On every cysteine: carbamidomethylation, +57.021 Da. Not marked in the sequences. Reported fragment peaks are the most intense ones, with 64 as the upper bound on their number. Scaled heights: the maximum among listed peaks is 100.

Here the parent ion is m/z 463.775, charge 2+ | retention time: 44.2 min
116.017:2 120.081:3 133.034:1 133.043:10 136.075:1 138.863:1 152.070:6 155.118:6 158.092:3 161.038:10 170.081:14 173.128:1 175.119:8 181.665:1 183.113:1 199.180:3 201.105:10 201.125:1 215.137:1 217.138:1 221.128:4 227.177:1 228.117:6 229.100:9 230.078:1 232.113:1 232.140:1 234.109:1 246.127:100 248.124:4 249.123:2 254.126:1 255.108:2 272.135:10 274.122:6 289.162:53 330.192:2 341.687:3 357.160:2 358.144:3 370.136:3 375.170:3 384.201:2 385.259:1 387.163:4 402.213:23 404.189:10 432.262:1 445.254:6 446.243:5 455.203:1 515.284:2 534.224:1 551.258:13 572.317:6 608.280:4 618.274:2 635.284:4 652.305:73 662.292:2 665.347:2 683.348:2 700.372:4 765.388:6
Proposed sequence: LLQGSPVGR (90%)
PTMs: none | Explained intensity: 7% | Backbone bonds with an ion: 5 of 8 | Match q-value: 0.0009 | Source protein: Conserved protein (Rv0862c, O53874) | Taxon: Mycobacterium tuberculosis | Precursor neutral mass: 925.535 Da | Stretches of unproven order: S5-V7
Ion assignments: 175.12 (y1), 572.32 (y6), 700.37 (y7), 199.18 (a2), 341.69 (y7-18^2), 158.09 (y1-17), 683.35 (y7-17), 515.28 (y5), 227.18 (b2), 232.14 (y2)
Probably co-isolated: CITFDNR (2+, m/z 463.21): 274.12 (b2), 289.16 (y2), 375.17 (b3), 404.19 (y3), 551.26 (y4), 652.31 (y5), 765.39 (y6)

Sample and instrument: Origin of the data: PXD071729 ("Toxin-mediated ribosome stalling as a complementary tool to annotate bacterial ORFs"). The sample is from Mycobacterium tuberculosis H37Rv. Peptides were generated by digestion with trypsin. Data were collected on Orbitrap Eclipse.